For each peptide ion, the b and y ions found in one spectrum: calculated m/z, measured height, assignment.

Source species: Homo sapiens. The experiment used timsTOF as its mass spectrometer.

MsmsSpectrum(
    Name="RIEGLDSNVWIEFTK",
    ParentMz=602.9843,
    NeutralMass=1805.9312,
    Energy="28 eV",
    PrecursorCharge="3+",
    masses=[399.24, 412.22, 456.26, 461.76, 524.27, 569.34, 637.36, 684.37, 823.43, 885.44, 984.51],
    heights=[385, 788, 348, 999, 843, 596, 669, 825, 431, 742, 871],
    annotation=["b3+", "y6++", "b4+", "y7++", "y4+", "b5+", "y5+", "b6+", "y6+", "b8+", "b9+"]
)

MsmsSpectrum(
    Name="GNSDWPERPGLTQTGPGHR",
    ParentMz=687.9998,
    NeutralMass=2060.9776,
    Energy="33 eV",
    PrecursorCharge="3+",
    masses=[233.63, 523.27, 560.21, 624.32, 703.37, 751.89, 752.38, 844.93, 902.45, 944.44, 945.96, 1120.59],
    heights=[775, 213, 389, 475, 640, 999, 408, 333, 266, 374, 187, 333],
    annotation=["y4++", "y5+", "b5+", "y6+", "y13++", "y14++", "y7+", "y15++", "y16++", "b18++", "y17++", "y11+"]
)

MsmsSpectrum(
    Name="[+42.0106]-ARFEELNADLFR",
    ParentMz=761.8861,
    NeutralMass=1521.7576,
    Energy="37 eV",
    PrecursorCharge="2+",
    masses=[435.27, 546.27, 550.30, 621.34, 675.31, 735.38, 788.39, 848.46, 902.44, 977.51, 1088.50, 1106.55, 1201.58, 1253.62],
    heights=[403, 435, 806, 379, 540, 999, 572, 314, 564, 806, 435, 991, 500, 548],
    annotation=["y3+", "b4+", "y4+", "y5+", "b5+", "y6+", "b6+", "y7+", "b7+", "y8+", "b9+", "y9+", "b10+", "y10+"]
)

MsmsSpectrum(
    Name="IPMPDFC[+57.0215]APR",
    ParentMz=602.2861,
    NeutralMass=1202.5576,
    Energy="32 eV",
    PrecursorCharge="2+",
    masses=[342.18, 503.24, 650.31, 862.39, 993.43, 1090.48],
    heights=[397, 527, 568, 999, 534, 643],
    annotation=["b3+", "y4+", "y5+", "y7+", "y8+", "y9+"]
)

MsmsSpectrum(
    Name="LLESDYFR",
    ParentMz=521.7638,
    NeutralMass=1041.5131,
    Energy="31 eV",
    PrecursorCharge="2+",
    masses=[227.18, 322.19, 356.22, 485.25, 558.28, 600.28, 687.31, 816.35, 929.44],
    heights=[65, 125, 102, 229, 87, 178, 452, 999, 165],
    annotation=["b2+", "y2+", "b3+", "y3+", "b5+", "y4+", "y5+", "y6+", "y7+"]
)

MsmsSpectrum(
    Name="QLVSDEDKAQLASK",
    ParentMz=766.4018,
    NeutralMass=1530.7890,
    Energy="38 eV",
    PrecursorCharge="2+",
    masses=[234.14, 242.15, 305.18, 341.22, 546.32, 617.36, 745.46, 787.35, 915.44, 986.48, 989.53, 1104.55, 1114.54, 1191.59, 1227.62, 1290.65],
    heights=[999, 418, 827, 604, 462, 679, 432, 477, 515, 343, 447, 485, 500, 641, 179, 261],
    annotation=["y2+", "b2+", "y3+", "b3+", "y5+", "y6+", "y7+", "b7+", "b8+", "b9+", "y9+", "y10+", "b10+", "y11+", "b11+", "y12+"]
)

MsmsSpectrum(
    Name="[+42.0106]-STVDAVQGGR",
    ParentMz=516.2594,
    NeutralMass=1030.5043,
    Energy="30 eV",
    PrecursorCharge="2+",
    masses=[231.10, 232.14, 330.17, 417.22, 516.23, 516.29, 587.33, 702.35, 800.38, 801.42, 902.47],
    heights=[146, 171, 166, 151, 204, 224, 60, 999, 149, 366, 191],
    annotation=["b2+", "y2+", "b3+", "y4+", "b5+", "y5+", "y6+", "y7+", "b8+", "y8+", "y9+"]
)

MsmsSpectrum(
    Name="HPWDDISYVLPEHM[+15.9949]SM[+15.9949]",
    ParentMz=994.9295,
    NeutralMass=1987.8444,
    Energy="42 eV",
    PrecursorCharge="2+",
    masses=[400.12, 537.18, 651.25, 666.22, 763.27, 876.36, 1014.43, 1225.52, 1226.58],
    heights=[999, 700, 532, 336, 719, 579, 345, 551, 700],
    annotation=["y3+", "y4+", "b5+", "y5+", "y6+", "y7+", "b8+", "y10+", "b10+"]
)

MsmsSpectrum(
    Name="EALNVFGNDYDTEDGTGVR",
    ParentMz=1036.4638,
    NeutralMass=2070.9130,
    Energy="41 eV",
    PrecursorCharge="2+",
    masses=[314.17, 331.21, 428.21, 432.26, 489.28, 527.28, 604.30, 674.35, 731.37, 733.35, 834.40, 845.42, 949.42, 960.44, 1112.49, 1123.51, 1227.51, 1238.53, 1339.58, 1341.56, 1398.58, 1545.65, 1644.71],
    heights=[666, 383, 999, 296, 387, 903, 266, 296, 304, 150, 262, 154, 196, 387, 362, 154, 241, 329, 112, 154, 304, 150, 142],
    annotation=["b3+", "y3+", "b4+", "y4+", "y5+", "b5+", "y6+", "b6+", "b7+", "y7+", "y8+", "b8+", "y9+", "b9+", "y10+", "b10+", "y11+", "b11+", "b12+", "y12+", "y13+", "y14+", "y15+"]
)

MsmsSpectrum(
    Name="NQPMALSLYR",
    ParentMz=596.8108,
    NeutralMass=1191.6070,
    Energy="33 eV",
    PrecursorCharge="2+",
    masses=[243.11, 338.18, 340.16, 451.27, 471.20, 538.30, 542.24, 651.38, 722.42, 853.46, 855.44, 950.51],
    heights=[93, 195, 145, 246, 105, 85, 141, 252, 426, 166, 89, 999],
    annotation=["b2+", "y2+", "b3+", "y3+", "b4+", "y4+", "b5+", "y5+", "y6+", "y7+", "b8+", "y8+"]
)

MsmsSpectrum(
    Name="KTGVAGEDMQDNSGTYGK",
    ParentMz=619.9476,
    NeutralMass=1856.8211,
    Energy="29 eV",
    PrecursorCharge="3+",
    masses=[367.20, 379.69, 386.24, 421.19, 457.28, 468.25, 485.22, 514.30, 525.27, 550.74, 566.75, 608.25, 612.30, 623.77, 643.34, 667.29, 726.34, 758.37, 814.85, 841.37, 889.41, 969.43, 1017.47, 1132.49],
    heights=[211, 95, 147, 348, 242, 340, 372, 154, 206, 311, 264, 296, 399, 333, 279, 279, 465, 999, 220, 431, 86, 193, 147, 169],
    annotation=["y3+", "b8++", "b4+", "y8++", "b5+", "y4+", "y9++", "b6+", "y5+", "y10++", "b11++", "y11++", "y6+", "b12++", "b7+", "b13++", "y7+", "b8+", "y16++", "y8+", "b9+", "y9+", "b10+", "b11+"]
)

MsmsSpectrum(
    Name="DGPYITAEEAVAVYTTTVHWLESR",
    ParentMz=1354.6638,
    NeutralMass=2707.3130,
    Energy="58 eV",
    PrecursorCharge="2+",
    masses=[391.19, 433.17, 504.28, 546.26, 647.30, 690.36, 718.34, 827.42, 847.38, 976.43, 1027.53, 1047.46, 1128.58, 1146.53, 1217.57, 1229.63, 1316.64, 1392.69, 1491.76, 1562.80, 1661.86],
    heights=[447, 760, 313, 343, 559, 999, 626, 216, 455, 358, 835, 447, 403, 388, 343, 447, 447, 328, 336, 373, 298],
    annotation=["y3+", "b4+", "y4+", "b5+", "b6+", "y5+", "b7+", "y6+", "b8+", "b9+", "y8+", "b10+", "y9+", "b11+", "b12+", "y10+", "b13+", "y11+", "y12+", "y13+", "y14+"]
)